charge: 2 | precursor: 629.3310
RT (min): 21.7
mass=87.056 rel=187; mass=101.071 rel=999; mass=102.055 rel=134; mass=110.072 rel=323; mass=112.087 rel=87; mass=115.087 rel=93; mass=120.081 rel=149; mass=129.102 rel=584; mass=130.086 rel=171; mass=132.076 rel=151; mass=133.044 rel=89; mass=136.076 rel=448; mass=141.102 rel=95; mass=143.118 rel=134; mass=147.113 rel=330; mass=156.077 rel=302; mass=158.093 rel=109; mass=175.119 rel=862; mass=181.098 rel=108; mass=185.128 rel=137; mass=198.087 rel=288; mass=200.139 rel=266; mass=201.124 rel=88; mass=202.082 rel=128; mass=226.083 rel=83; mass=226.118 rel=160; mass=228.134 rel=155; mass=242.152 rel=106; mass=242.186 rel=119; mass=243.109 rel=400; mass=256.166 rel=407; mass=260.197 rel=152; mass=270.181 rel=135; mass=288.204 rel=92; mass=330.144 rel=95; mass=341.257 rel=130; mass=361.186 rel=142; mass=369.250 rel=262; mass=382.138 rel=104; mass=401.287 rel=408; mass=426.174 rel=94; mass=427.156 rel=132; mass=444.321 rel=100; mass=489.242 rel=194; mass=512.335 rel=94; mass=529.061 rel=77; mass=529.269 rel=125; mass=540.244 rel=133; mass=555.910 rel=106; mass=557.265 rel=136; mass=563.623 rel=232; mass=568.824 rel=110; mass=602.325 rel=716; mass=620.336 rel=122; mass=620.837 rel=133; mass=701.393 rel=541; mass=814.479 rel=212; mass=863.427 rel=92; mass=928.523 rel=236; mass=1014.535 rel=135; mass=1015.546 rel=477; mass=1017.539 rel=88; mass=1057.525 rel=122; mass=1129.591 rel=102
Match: [Carbamidomethyl]-ANSNLVLQADR (weak, 60%)
Fragment assignments:
| m/z | ion |
|---|---|
| 87.056 | N immonium |
| 101.071 | a1 |
| 112.087 | R-NH3 immonium |
| 158.093 | y1-NH3 |
| 175.119 | y1 |
| 200.139 | internal NL-CO |
| 202.082 | internal NS |
| 226.083 | b2-NH3 |
| 228.134 | internal NL |
| 242.152 | internal LQ |
| 243.109 | b2 |
| 330.144 | b3 |
| 361.186 | y3 |
| 426.174 | b4-H2O |
| 427.156 | b4-NH3 |
| 489.242 | y4 |
| 529.269 | a5 |
| 540.244 | b5-NH3 |
| 557.265 | b5 |
| 602.325 | y5 |
| 701.393 | y6 |
| 814.479 | y7 |
| 928.523 | y8 |
| 1015.546 | y9 |
| 1129.591 | y10 |

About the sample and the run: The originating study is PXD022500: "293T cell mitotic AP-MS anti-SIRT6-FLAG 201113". The sample is from Homo sapiens. The enzyme used for digestion was trypsin. Data were collected with HCD fragmentation on Q Exactive HF.